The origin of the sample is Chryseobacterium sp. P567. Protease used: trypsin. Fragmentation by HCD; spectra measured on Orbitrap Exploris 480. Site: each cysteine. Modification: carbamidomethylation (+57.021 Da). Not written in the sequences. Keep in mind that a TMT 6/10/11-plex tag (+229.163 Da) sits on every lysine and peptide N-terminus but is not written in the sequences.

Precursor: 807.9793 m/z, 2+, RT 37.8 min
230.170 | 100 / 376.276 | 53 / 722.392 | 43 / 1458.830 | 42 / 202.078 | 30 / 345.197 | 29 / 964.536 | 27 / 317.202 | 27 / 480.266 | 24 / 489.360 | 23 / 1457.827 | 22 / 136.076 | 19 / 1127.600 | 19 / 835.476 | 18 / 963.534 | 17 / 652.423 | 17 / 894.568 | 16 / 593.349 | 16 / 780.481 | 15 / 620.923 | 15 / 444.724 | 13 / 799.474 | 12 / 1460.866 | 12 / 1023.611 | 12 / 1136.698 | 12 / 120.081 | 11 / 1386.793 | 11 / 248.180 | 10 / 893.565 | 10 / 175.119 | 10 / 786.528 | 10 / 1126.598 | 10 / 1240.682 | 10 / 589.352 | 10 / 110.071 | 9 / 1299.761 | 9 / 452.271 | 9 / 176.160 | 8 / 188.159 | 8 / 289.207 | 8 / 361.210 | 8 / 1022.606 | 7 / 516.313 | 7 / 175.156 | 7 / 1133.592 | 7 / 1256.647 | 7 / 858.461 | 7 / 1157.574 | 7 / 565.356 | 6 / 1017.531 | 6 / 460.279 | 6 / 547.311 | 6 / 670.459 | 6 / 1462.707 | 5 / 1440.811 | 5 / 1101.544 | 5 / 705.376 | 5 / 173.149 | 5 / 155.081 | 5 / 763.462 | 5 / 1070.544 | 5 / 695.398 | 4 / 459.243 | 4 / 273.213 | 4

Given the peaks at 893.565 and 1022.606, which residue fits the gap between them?
Difference 129.041, in line with glutamate (E) (residue mass 129.043).

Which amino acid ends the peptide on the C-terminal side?
Lysine, written K.

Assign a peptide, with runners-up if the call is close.
SYLEIQYLK (firm, 99%)

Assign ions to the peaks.
376.28 → y1
489.36 → y2
652.42 → y3
780.48 → y4
893.57 → y5
1022.61 → y6
317.20 → b1
480.27 → b2
593.35 → b3
722.39 → b4
835.48 → b5
963.53 → b6
1126.60 → b7
763.46 → y4-NH3
289.21 → a1
452.27 → a2
565.36 → a3
136.08 → immonium Y
230.17 → tag ion

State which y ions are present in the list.
y1, y2, y3, y4, y5 and y6.